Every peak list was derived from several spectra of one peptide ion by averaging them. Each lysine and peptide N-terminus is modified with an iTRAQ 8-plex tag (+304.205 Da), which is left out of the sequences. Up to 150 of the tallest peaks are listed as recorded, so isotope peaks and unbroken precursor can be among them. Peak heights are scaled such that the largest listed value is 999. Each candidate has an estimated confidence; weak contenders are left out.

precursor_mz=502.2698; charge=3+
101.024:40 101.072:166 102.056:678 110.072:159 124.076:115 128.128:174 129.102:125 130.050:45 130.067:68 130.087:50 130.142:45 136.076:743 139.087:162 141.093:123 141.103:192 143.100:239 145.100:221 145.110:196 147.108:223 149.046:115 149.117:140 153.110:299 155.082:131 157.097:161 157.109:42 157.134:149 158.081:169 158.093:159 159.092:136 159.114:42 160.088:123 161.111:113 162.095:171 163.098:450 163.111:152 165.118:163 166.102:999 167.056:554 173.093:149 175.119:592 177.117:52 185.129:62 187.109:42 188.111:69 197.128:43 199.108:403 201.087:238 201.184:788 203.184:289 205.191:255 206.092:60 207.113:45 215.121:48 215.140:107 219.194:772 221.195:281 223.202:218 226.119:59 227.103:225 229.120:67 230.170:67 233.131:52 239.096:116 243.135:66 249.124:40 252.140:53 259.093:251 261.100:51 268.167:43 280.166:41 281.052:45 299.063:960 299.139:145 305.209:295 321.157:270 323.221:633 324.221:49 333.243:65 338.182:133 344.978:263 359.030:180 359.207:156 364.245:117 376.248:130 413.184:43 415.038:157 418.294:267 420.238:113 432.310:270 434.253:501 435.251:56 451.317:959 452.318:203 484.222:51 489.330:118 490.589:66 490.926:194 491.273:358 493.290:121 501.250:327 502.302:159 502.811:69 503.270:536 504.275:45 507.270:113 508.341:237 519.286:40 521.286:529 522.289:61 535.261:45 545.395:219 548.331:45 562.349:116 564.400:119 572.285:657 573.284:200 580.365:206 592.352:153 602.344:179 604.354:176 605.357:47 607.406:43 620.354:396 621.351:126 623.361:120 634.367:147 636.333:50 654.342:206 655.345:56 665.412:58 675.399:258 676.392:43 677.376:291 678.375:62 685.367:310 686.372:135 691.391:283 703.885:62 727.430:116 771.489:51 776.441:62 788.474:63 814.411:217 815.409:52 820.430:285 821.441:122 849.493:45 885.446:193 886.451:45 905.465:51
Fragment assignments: imm(E) 102.056 | imm(Y) 136.076 | y1-H2O 157.109 | y1-NH3 158.093 | y1 175.119 | cleaved tag 305.209 | y2-NH3 321.157 | y2 338.182 | b1 434.253 | b1 13C 435.251 | y3-NH3 484.222 | a2 493.290 | b2 521.286 | b2 13C 522.289 | y4 572.285 | y4 13C 573.284 | a3 592.352 | b3-H2O 602.344 | b3 620.354 | b3 13C 621.351 | y5 685.367 | y5 13C 686.372 | b4 691.391 | y6 814.411 | y6 13C 815.409 | b5 820.430 | b5 13C 821.441 | y7 885.446 | y7 13C 886.451
Peptide: ESVAELAYYR
Conf.: 99%
Elemental formula: C61[13C]7H105N16[15N]O21
Calculated mass: 1503.7876 Da
Share of listed intensity explained: 26%
Bonds covered: 8 of 9
Protein match: Oligoribonuclease (orn, P0A784)
Residues: 166-175
Taxon: Escherichia coli

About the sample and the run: Sample species: Escherichia coli. MS/MS fragmentation: HCD.